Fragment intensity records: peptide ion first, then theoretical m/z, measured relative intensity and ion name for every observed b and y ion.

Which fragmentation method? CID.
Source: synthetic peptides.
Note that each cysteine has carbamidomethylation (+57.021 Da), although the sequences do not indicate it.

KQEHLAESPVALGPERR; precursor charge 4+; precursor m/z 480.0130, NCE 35
m/z = 154.0924 rel_int = 0.001 annotation = y3+++
m/z = 166.1137 rel_int = 0.077 annotation = y2++
m/z = 175.0923 rel_int = 0.022 annotation = b4+++
m/z = 175.1190 rel_int = 0.022 annotation = y1
m/z = 186.4433 rel_int = 0.002 annotation = y4+++
m/z = 205.4505 rel_int = 0.002 annotation = y5+++
m/z = 212.7870 rel_int = 0.004 annotation = b5+++
m/z = 230.6350 rel_int = 0.001 annotation = y3++
m/z = 243.1452 rel_int = 0.002 annotation = y6+++
m/z = 257.1608 rel_int = 0.007 annotation = b2
m/z = 262.1348 rel_int = 0.047 annotation = b4++
m/z = 266.8242 rel_int = 0.009 annotation = y7+++
m/z = 279.1613 rel_int = 0.016 annotation = y4++
m/z = 279.4802 rel_int = 0.016 annotation = b7+++
m/z = 299.8470 rel_int = 0.002 annotation = y8+++
m/z = 307.6721 rel_int = 0.039 annotation = y5++
m/z = 308.4909 rel_int = 0.005 annotation = b8+++
m/z = 318.6768 rel_int = 0.148 annotation = b5++
m/z = 331.2201 rel_int = 0.063 annotation = y2
m/z = 332.1979 rel_int = 0.112 annotation = y9+++
m/z = 354.1954 rel_int = 0.169 annotation = b6++
m/z = 361.2086 rel_int = 0.040 annotation = y10+++
m/z = 364.2141 rel_int = 0.021 annotation = y6++
m/z = 373.8646 rel_int = 0.002 annotation = b10+++
m/z = 386.2034 rel_int = 0.021 annotation = b3
m/z = 399.7327 rel_int = 0.098 annotation = y7++
m/z = 404.2228 rel_int = 0.004 annotation = y11+++
m/z = 418.7167 rel_int = 0.099 annotation = b7++
m/z = 435.2383 rel_int = 0.011 annotation = b12+++
m/z = 449.2669 rel_int = 0.050 annotation = y8++
m/z = 454.2455 rel_int = 0.049 annotation = b13+++
m/z = 460.2627 rel_int = 0.020 annotation = y3
m/z = 462.2327 rel_int = 0.174 annotation = b8++
m/z = 465.5965 rel_int = 0.141 annotation = y13+++
m/z = 497.7932 rel_int = 0.489 annotation = y9++
m/z = 510.7591 rel_int = 0.009 annotation = b9++
m/z = 511.2828 rel_int = 0.083 annotation = y14+++
m/z = 523.2623 rel_int = 0.314 annotation = b4
m/z = 541.3093 rel_int = 0.549 annotation = y10++
m/z = 554.2971 rel_int = 0.031 annotation = y15+++
m/z = 557.3154 rel_int = 0.019 annotation = y4
m/z = 560.2933 rel_int = 0.049 annotation = b10++
m/z = 581.6443 rel_int = 0.024 annotation = b16+++
m/z = 595.8118 rel_int = 0.048 annotation = b11++
m/z = 596.9832 rel_int = 0.369 annotation = y16+++
m/z = 605.8306 rel_int = 0.638 annotation = y11++
m/z = 614.3369 rel_int = 0.028 annotation = y5
m/z = 636.3464 rel_int = 0.027 annotation = b5
m/z = 641.3491 rel_int = 1.000 annotation = y12++
m/z = 652.3539 rel_int = 0.015 annotation = b12++
m/z = 680.8646 rel_int = 0.010 annotation = b13++
m/z = 697.8912 rel_int = 0.131 annotation = y13++
m/z = 707.3835 rel_int = 0.018 annotation = b6
m/z = 727.4210 rel_int = 0.002 annotation = y6
m/z = 729.3910 rel_int = 0.006 annotation = b14++
m/z = 766.4206 rel_int = 0.011 annotation = y14++
m/z = 793.9123 rel_int = 0.038 annotation = b15++
m/z = 798.4581 rel_int = 0.006 annotation = y7
m/z = 836.4261 rel_int = 0.012 annotation = b7
m/z = 923.4581 rel_int = 0.015 annotation = b8
m/z = 994.5792 rel_int = 0.001 annotation = y9
m/z = 1119.5793 rel_int = 0.001 annotation = b10
m/z = 1190.6165 rel_int = 0.002 annotation = b11
m/z = 1303.7004 rel_int = 0.001 annotation = b12

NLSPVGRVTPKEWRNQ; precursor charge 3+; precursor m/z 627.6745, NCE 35
m/z = 209.1139 rel_int = 0.001 annotation = y3++
m/z = 228.1343 rel_int = 0.080 annotation = b2
m/z = 261.1194 rel_int = 0.001 annotation = y2
m/z = 302.1535 rel_int = 0.001 annotation = y4++
m/z = 315.1663 rel_int = 0.032 annotation = b3
m/z = 362.7086 rel_int = 0.003 annotation = b7++
m/z = 412.2191 rel_int = 0.004 annotation = b4
m/z = 412.2429 rel_int = 0.004 annotation = b8++
m/z = 417.2205 rel_int = 0.003 annotation = y3
m/z = 430.7223 rel_int = 0.008 annotation = y6++
m/z = 462.7667 rel_int = 0.002 annotation = b9++
m/z = 479.2487 rel_int = 0.069 annotation = y7++
m/z = 511.2875 rel_int = 0.007 annotation = b5
m/z = 511.2931 rel_int = 0.007 annotation = b10++
m/z = 529.7725 rel_int = 0.023 annotation = y8++
m/z = 568.3090 rel_int = 0.010 annotation = b6
m/z = 575.3406 rel_int = 0.008 annotation = b11++
m/z = 579.3067 rel_int = 0.029 annotation = y9++
m/z = 603.2997 rel_int = 0.070 annotation = y4
m/z = 639.8619 rel_int = 0.018 annotation = b12++
m/z = 657.3573 rel_int = 0.002 annotation = y10++
m/z = 685.8680 rel_int = 0.026 annotation = y11++
m/z = 724.4100 rel_int = 0.005 annotation = b7
m/z = 732.3423 rel_int = 0.039 annotation = y5
m/z = 735.4022 rel_int = 0.014 annotation = y12++
m/z = 783.9286 rel_int = 0.879 annotation = y13++
m/z = 810.9521 rel_int = 0.018 annotation = b14++
m/z = 823.4785 rel_int = 0.009 annotation = b8
m/z = 827.4446 rel_int = 1.000 annotation = y14++
m/z = 860.4373 rel_int = 0.006 annotation = y6
m/z = 867.9736 rel_int = 0.061 annotation = b15++
m/z = 883.9866 rel_int = 0.019 annotation = y15++
m/z = 924.5261 rel_int = 0.030 annotation = b9
m/z = 957.4901 rel_int = 0.028 annotation = y7
m/z = 1021.5789 rel_int = 0.002 annotation = b10
m/z = 1058.5377 rel_int = 0.001 annotation = y8
m/z = 1149.6738 rel_int = 0.002 annotation = b11
m/z = 1157.6062 rel_int = 0.001 annotation = y9

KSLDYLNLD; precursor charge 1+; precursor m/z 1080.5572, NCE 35
m/z = 329.2183 rel_int = 0.011 annotation = b3
m/z = 361.1718 rel_int = 0.010 annotation = y3
m/z = 444.2453 rel_int = 0.120 annotation = b4
m/z = 474.2558 rel_int = 0.016 annotation = y4
m/z = 607.3086 rel_int = 0.099 annotation = b5
m/z = 637.3192 rel_int = 0.027 annotation = y5
m/z = 720.3926 rel_int = 0.404 annotation = b6
m/z = 752.3461 rel_int = 0.018 annotation = y6
m/z = 834.4356 rel_int = 0.256 annotation = b7
m/z = 865.4302 rel_int = 0.018 annotation = y7
m/z = 947.5197 rel_int = 1.000 annotation = b8
m/z = 952.4622 rel_int = 0.038 annotation = y8

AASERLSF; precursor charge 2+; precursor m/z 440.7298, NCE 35
m/z = 143.0815 rel_int = 0.161 annotation = b2
m/z = 166.0863 rel_int = 0.307 annotation = y1
m/z = 230.1135 rel_int = 0.040 annotation = b3
m/z = 253.1183 rel_int = 0.311 annotation = y2
m/z = 258.1323 rel_int = 0.002 annotation = b5++
m/z = 326.1767 rel_int = 0.008 annotation = y5++
m/z = 358.1903 rel_int = 0.124 annotation = b7++
m/z = 359.1561 rel_int = 0.030 annotation = b4
m/z = 366.2024 rel_int = 0.056 annotation = y3
m/z = 369.6927 rel_int = 0.484 annotation = y6++
m/z = 405.2112 rel_int = 0.129 annotation = y7++
m/z = 515.2573 rel_int = 0.067 annotation = b5
m/z = 522.3035 rel_int = 0.101 annotation = y4
m/z = 628.3413 rel_int = 0.387 annotation = b6
m/z = 651.3461 rel_int = 0.102 annotation = y5
m/z = 715.3734 rel_int = 0.482 annotation = b7
m/z = 738.3781 rel_int = 1.000 annotation = y6
m/z = 809.4152 rel_int = 0.029 annotation = y7

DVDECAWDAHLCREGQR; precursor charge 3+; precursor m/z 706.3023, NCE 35
m/z = 215.1026 rel_int = 0.021 annotation = b2
m/z = 245.1244 rel_int = 0.022 annotation = y4++
m/z = 303.1775 rel_int = 0.001 annotation = y2
m/z = 323.1750 rel_int = 0.004 annotation = y5++
m/z = 330.1296 rel_int = 0.034 annotation = b3
m/z = 360.1990 rel_int = 0.017 annotation = y3
m/z = 403.1903 rel_int = 0.031 annotation = y6++
m/z = 459.1722 rel_int = 0.021 annotation = b4
m/z = 459.7323 rel_int = 0.044 annotation = y7++
m/z = 489.2416 rel_int = 0.003 annotation = y4
m/z = 528.2618 rel_int = 0.059 annotation = y8++
m/z = 563.7803 rel_int = 0.257 annotation = y9++
m/z = 600.2247 rel_int = 0.008 annotation = b10++
m/z = 619.2028 rel_int = 0.016 annotation = b5
m/z = 621.2938 rel_int = 0.143 annotation = y10++
m/z = 645.3427 rel_int = 0.005 annotation = y5
m/z = 690.2399 rel_int = 0.029 annotation = b6
m/z = 714.3335 rel_int = 0.091 annotation = y11++
m/z = 736.7821 rel_int = 0.001 annotation = b12++
m/z = 749.8521 rel_int = 0.247 annotation = y12++
m/z = 805.3734 rel_int = 0.002 annotation = y6
m/z = 829.8674 rel_int = 0.416 annotation = y13++
m/z = 876.3193 rel_int = 0.020 annotation = b7
m/z = 894.3887 rel_int = 0.227 annotation = y14++
m/z = 918.4574 rel_int = 0.001 annotation = y7
m/z = 951.9022 rel_int = 1.000 annotation = y15++
m/z = 971.8940 rel_int = 0.004 annotation = b16++
m/z = 991.3462 rel_int = 0.013 annotation = b8
m/z = 1001.4363 rel_int = 0.003 annotation = y16++
m/z = 1055.5164 rel_int = 0.001 annotation = y8
m/z = 1062.3833 rel_int = 0.004 annotation = b9
m/z = 1126.5535 rel_int = 0.006 annotation = y9
m/z = 1199.4423 rel_int = 0.007 annotation = b10
m/z = 1241.5803 rel_int = 0.001 annotation = y10
m/z = 1312.5262 rel_int = 0.007 annotation = b11
m/z = 1472.5569 rel_int = 0.001 annotation = b12

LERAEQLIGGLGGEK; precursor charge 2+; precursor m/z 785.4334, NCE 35
m/z = 243.1339 rel_int = 0.014 annotation = b2
m/z = 276.1554 rel_int = 0.019 annotation = y2
m/z = 333.1768 rel_int = 0.051 annotation = y3
m/z = 390.1983 rel_int = 0.238 annotation = y4
m/z = 399.2350 rel_int = 0.063 annotation = b3
m/z = 420.7323 rel_int = 0.002 annotation = b7++
m/z = 422.2504 rel_int = 0.002 annotation = y9++
m/z = 470.2722 rel_int = 0.040 annotation = b4
m/z = 477.2744 rel_int = 0.007 annotation = b8++
m/z = 486.2797 rel_int = 0.006 annotation = y10++
m/z = 503.2824 rel_int = 0.073 annotation = y5
m/z = 534.2958 rel_int = 0.024 annotation = b10++
m/z = 560.3038 rel_int = 0.181 annotation = y6
m/z = 586.3195 rel_int = 0.004 annotation = y12++
m/z = 590.8379 rel_int = 0.008 annotation = b11++
m/z = 599.3148 rel_int = 0.354 annotation = b5
m/z = 617.3253 rel_int = 0.895 annotation = y7
m/z = 619.3486 rel_int = 0.006 annotation = b12++
m/z = 664.3701 rel_int = 0.485 annotation = y13++
m/z = 712.3806 rel_int = 0.048 annotation = b14++
m/z = 727.3734 rel_int = 0.140 annotation = b6
m/z = 728.8914 rel_int = 0.073 annotation = y14++
m/z = 730.4094 rel_int = 0.274 annotation = y8
m/z = 840.4574 rel_int = 0.317 annotation = b7
m/z = 843.4935 rel_int = 0.129 annotation = y9
m/z = 953.5414 rel_int = 1.000 annotation = b8
m/z = 971.5520 rel_int = 0.167 annotation = y10
m/z = 1010.5629 rel_int = 0.242 annotation = b9
m/z = 1067.5844 rel_int = 0.178 annotation = b10
m/z = 1100.5946 rel_int = 0.052 annotation = y11
m/z = 1171.6317 rel_int = 0.115 annotation = y12
m/z = 1180.6685 rel_int = 0.370 annotation = b11
m/z = 1237.6899 rel_int = 0.117 annotation = b12
m/z = 1294.7114 rel_int = 0.112 annotation = b13
m/z = 1327.7328 rel_int = 0.007 annotation = y13
m/z = 1423.7540 rel_int = 0.248 annotation = b14
m/z = 1456.7754 rel_int = 0.005 annotation = y14

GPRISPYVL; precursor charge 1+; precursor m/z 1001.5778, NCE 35
m/z = 311.1826 rel_int = 0.113 annotation = b3
m/z = 394.2336 rel_int = 0.011 annotation = y3
m/z = 424.2667 rel_int = 0.059 annotation = b4
m/z = 491.2864 rel_int = 0.228 annotation = y4
m/z = 511.2987 rel_int = 0.184 annotation = b5
m/z = 578.3184 rel_int = 0.085 annotation = y5
m/z = 608.3515 rel_int = 0.014 annotation = b6
m/z = 691.4025 rel_int = 0.024 annotation = y6
m/z = 771.4148 rel_int = 0.311 annotation = b7
m/z = 847.5036 rel_int = 0.370 annotation = y7
m/z = 870.4832 rel_int = 1.000 annotation = b8
m/z = 944.5564 rel_int = 0.078 annotation = y8